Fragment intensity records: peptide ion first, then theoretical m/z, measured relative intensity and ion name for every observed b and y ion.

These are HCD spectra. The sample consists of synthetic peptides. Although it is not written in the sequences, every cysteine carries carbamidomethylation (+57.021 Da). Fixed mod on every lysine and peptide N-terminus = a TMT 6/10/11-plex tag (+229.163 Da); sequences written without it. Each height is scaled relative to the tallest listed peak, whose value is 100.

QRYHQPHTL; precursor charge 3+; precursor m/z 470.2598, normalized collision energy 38
mz=132.102 int=7 y1, mz=233.150 int=16 y2, mz=257.669 int=7 b2(2+), mz=358.229 int=3 b1,
mz=407.730 int=40 b4(2+), mz=471.759 int=100 b5(2+), mz=520.285 int=16 b6(2+), mz=588.815 int=18 b7(2+),
mz=677.393 int=2 b3, mz=814.452 int=7 b4, mz=942.511 int=10 b5

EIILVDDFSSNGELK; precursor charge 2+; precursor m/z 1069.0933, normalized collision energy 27
mz=359.213 int=46 b1, mz=376.276 int=69 y1, mz=472.297 int=62 b2, mz=489.360 int=38 y2,
mz=585.381 int=100 b3, mz=618.402 int=8 y3, mz=675.424 int=15 y4, mz=698.465 int=85 b4,
mz=797.533 int=85 b5, mz=876.499 int=15 y6, mz=912.560 int=69 b6, mz=963.531 int=38 y7,
mz=1027.587 int=62 b7, mz=1110.599 int=62 y8, mz=1174.656 int=23 b8, mz=1225.626 int=54 y9,
mz=1261.688 int=8 b9, mz=1340.653 int=46 y10, mz=1439.722 int=31 y11, mz=1552.806 int=23 y12,
mz=1665.890 int=15 y13

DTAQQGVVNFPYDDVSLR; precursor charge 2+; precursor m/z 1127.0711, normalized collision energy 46
mz=175.119 int=83 y1, mz=288.203 int=14 y2, mz=345.197 int=100 b1, mz=375.235 int=15 y3,
mz=446.245 int=88 b2, mz=474.303 int=97 y4, mz=517.282 int=72 b3, mz=589.330 int=58 y5,
mz=645.341 int=52 b4, mz=704.357 int=4 y6, mz=773.399 int=31 b5, mz=830.421 int=55 b6,
mz=867.421 int=3 y7, mz=929.489 int=14 b7, mz=964.473 int=11 y8, mz=1028.557 int=5 b8,
mz=1225.585 int=3 y10

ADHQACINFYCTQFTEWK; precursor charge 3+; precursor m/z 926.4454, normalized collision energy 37
mz=301.207 int=9 b1, mz=341.180 int=37 b4(2+), mz=376.276 int=63 y1, mz=376.698 int=43 b5(2+),
mz=416.234 int=35 b2, mz=456.713 int=74 b6(2+), mz=513.255 int=18 b7(2+), mz=553.293 int=32 b3,
mz=562.355 int=59 y2, mz=570.277 int=100 b8(2+), mz=643.811 int=52 b9(2+), mz=681.352 int=29 b4,
mz=691.398 int=34 y3, mz=725.343 int=6 b10(2+), mz=752.389 int=31 b5, mz=792.445 int=46 y4,
mz=912.419 int=17 b6, mz=939.514 int=34 y5, mz=1025.504 int=9 b7, mz=1067.572 int=9 y6,
mz=1139.547 int=10 b8, mz=1168.620 int=7 y7, mz=1286.615 int=6 b9, mz=1328.651 int=6 y8

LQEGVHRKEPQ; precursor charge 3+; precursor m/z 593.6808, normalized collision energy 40
mz=147.076 int=61 y1, mz=244.129 int=100 y2, mz=343.254 int=51 b1, mz=443.769 int=12 y5(2+),
mz=447.256 int=10 b6(2+), mz=471.313 int=49 b2, mz=512.298 int=27 y6(2+), mz=525.306 int=18 b7(2+),
mz=590.343 int=71 y8(2+), mz=600.355 int=51 b3, mz=654.865 int=12 y9(2+), mz=657.377 int=75 b4,
mz=718.894 int=35 y10(2+), mz=730.430 int=31 y4, mz=756.445 int=61 b5, mz=886.531 int=10 y5,
mz=893.504 int=14 b6